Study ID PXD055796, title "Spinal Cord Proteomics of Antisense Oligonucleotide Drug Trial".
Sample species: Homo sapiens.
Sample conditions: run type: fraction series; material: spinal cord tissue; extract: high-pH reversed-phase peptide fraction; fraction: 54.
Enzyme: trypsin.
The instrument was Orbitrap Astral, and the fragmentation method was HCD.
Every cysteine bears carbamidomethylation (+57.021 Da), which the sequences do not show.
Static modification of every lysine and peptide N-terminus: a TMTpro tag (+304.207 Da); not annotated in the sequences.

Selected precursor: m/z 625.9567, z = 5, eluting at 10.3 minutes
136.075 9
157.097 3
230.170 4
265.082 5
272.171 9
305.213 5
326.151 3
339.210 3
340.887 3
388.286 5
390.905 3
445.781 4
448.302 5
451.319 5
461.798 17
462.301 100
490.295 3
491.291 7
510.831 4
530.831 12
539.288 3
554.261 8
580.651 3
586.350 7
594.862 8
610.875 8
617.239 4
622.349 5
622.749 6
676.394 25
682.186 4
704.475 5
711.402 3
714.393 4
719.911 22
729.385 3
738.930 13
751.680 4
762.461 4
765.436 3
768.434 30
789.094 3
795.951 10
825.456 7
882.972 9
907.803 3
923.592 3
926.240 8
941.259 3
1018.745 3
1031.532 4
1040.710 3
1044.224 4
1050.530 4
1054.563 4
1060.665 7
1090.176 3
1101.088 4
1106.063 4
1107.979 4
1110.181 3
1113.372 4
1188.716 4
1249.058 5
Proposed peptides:
- WKPPMIDNPSYQGIWKPR: 99%
PTMs: only the fixed ones | Precursor mass error: +0.2 ppm | Cleavages seen: 13 of 17 | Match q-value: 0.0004 | Protein match: Calnexin (CANX, P27824) | Precursor neutral mass: 3124.747 Da
Fragment assignments: 462.301 (b2++) | 768.434 (y10++) | 676.394 (y8++) | 719.911 (y9++) | 738.930 (b7++) | 530.831 (y6++) | 795.951 (b8++) | 272.171 (y2) | 882.972 (y12++) | 136.075 (Imm-Y) | 594.862 (y7++) | 554.261 (PPMID internal) | 1060.665 (y6) | 586.350 (y7-NH3++) | 491.291 (b1) | 825.456 (y11++) | 622.349 (precursor-H2O^5) | 305.213 (intact tag) | 704.475 (y3) | 510.831 (b3++) | 445.781 (y4++) | 1188.716 (y7) | 711.402 (y9-NH3++) | 326.151 (PPM internal) | 923.592 (b2)